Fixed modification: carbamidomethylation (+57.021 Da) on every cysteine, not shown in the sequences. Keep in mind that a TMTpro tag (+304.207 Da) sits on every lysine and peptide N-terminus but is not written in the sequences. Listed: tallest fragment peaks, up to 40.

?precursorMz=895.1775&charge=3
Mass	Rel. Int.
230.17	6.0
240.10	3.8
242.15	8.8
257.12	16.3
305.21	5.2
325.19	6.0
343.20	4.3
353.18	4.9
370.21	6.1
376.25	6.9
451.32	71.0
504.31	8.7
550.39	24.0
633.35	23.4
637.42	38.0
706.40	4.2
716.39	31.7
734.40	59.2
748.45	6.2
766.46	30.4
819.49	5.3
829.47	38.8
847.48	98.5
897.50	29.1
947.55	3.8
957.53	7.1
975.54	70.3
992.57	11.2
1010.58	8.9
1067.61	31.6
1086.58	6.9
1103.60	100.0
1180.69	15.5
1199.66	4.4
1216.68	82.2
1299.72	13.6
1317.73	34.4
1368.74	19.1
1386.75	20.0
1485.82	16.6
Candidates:
* AQETLQQLTSVLGLMESVK - 0.99
Modified residues: only the fixed ones | Molecular formula: C105[13C]14H205N25[15N]4O37S | Monoisotopic mass: 2682.5123 Da | Share of listed intensity explained: 97% | Backbone bonds with an ion: 17 of 18 | From protein: Perilipin-3 (Plin3, Q9DBG5) | Order taken from the database: S10-V11
Identified fragments:
internal LQ 242.15
internal QQ 257.12
intact tag 305.21
internal TLQ-18 325.19
internal TLQ 343.20
internal LQQ 370.21
b1 376.25
y1 451.32
b2 504.31
y2 550.39
b3 633.35
y3 637.42
a4 706.40
b4-18 716.39
b4 734.40
y4-18 748.45
y4 766.46
a5 819.49
b5-18 829.47
b5 847.48
y5 897.50
a6 947.55
b6-18 957.53
b6 975.54
y6-18 992.57
y6 1010.58
y7 1067.61
b7-17 1086.58
b7 1103.60
y8 1180.69
b8-17 1199.66
b8 1216.68
b9-18 1299.72
b9 1317.73
b10-18 1386.75
b11-18 1485.82

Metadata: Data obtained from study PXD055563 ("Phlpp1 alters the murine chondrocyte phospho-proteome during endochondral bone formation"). Sample source (organism): Mus musculus. Enzymatic digestion was performed using trypsin. What were the spectra measured on? Orbitrap Fusion Lumos.